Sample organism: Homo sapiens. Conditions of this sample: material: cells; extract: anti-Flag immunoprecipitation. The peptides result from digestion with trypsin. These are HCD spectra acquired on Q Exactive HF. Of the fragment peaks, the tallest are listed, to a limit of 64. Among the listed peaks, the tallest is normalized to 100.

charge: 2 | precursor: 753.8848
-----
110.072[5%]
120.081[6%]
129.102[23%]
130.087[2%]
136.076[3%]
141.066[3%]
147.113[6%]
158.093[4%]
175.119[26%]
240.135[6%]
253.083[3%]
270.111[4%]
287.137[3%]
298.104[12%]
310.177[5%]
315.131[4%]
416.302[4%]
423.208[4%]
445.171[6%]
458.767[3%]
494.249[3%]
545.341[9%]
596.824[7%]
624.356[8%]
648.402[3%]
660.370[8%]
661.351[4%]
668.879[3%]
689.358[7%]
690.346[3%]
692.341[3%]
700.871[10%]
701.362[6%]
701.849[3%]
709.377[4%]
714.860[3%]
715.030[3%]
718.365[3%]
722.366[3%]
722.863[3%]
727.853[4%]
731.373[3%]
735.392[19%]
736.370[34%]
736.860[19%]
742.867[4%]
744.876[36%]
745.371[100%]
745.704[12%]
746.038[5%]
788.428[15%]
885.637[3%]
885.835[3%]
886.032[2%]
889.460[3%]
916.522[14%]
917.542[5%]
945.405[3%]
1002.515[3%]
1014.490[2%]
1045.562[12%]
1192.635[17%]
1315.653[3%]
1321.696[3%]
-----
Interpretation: [Carbamidomethyl]-QEFEKQDELKR (confidence 55%); alternatively QE[Carbamidomethyl]FEKQDELKR (confidence 25%)
Measured neutral mass: 1505.755 Da
Labelled peaks (first sequence): 120.081 imm. F, 158.093 a1, 175.119 y1, 287.137 a2, 298.104 b2-NH3, 315.131 b2, 416.302 y3, 445.171 b3-NH3, 458.767 y7++, 545.341 y4, 596.824 y9++, 660.370 y5, 661.351 y10++, 744.876 p-H2O++, 745.371 p-NH3++, 788.428 y6, 916.522 y7, 945.405 b7-NH3, 1045.562 y8, 1192.635 y9, 1321.696 y10